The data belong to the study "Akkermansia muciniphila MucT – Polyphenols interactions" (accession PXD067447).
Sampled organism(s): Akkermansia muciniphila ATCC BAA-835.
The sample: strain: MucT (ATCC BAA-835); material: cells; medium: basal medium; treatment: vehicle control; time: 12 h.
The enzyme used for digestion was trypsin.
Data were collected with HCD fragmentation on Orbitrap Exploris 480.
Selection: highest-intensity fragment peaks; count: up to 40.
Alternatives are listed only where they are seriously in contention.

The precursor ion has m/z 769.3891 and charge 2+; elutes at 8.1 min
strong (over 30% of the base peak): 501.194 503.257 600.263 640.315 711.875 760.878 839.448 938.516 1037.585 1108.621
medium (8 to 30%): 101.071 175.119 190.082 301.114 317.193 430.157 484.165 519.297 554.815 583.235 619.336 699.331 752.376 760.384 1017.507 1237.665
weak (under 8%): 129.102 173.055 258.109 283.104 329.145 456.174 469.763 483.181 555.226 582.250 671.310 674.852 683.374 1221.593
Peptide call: DGQEAVVAKHGEAAR
P(correct): 99%
Lower-ranked matches: none
Mods: none | Elemental formula: C63H104N22O23 | Theoretical neutral mass: 1536.7645 Da | Mass error: -0.5 ppm | Share of listed intensity explained: 94% | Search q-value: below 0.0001 | Protein's organism: Akkermansia muciniphila | Stretches of unproven order: A8-K9, G11-E12
Labelled peaks:
- 101.071: immonium Q
- 173.055: b2
- 175.119: y1
- 258.109: int QE
- 283.104: b3-H2O
- 301.114: b3
- 317.193: y3
- 329.145: int QEA
- 430.157: b4
- 469.763: y9^2
- 483.181: b5-H2O
- 484.165: b5-NH3
- 501.194: b5
- 503.257: y5
- 519.297: y10^2
- 554.815: y11^2
- 582.250: b6-H2O
- 583.235: b6-NH3
- 600.263: b6
- 619.336: y12^2
- 640.315: y6
- 674.852: y13-NH3^2
- 699.331: b7
- 711.875: y14^2
- 760.384: p-H2O^2
- 760.878: p-NH3^2
- 839.448: y8
- 938.516: y9
- 1017.507: b10-H2O
- 1037.585: y10
- 1108.621: y11
- 1221.593: b12
- 1237.665: y12